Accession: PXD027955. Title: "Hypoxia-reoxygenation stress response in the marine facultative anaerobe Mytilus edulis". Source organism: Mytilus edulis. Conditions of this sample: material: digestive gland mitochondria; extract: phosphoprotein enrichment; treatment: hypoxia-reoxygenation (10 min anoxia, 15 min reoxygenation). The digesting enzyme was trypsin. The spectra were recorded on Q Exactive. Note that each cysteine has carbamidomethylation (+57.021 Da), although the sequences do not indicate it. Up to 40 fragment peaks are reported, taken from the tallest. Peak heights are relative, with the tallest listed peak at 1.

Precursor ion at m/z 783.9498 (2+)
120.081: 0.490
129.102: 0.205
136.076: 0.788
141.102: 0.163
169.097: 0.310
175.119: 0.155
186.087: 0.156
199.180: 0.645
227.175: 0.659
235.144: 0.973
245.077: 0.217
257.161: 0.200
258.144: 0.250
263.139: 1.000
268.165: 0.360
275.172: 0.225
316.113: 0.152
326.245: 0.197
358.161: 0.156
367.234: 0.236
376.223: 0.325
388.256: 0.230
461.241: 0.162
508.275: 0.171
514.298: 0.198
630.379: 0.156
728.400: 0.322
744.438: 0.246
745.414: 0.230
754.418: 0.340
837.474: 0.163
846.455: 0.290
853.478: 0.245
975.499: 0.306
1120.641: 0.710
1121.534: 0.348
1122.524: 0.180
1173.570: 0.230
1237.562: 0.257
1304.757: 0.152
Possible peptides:
1) YVLAPAVVFVDVFK (prob. 90%)
Mods: none; Formula: C79H119N15O18; Error: -0.4 ppm; Matched intensity: 52%; Measured neutral mass: 1565.885 Da; Stretches of unproven order: Y1-V2, P5-V7, F9-V10, D11-K14
Assigned peaks:
508.275	y4
754.418	y6
853.478	y7
1120.641	y10
1304.757	y12
263.139	b2
376.223	b3
129.102	y1-H2O
235.144	a2
141.102	int AP-CO
169.097	int AP
268.165	int PAV
367.234	int PAVV
461.241	int VFVD
120.081	imm(F)
136.076	imm(Y)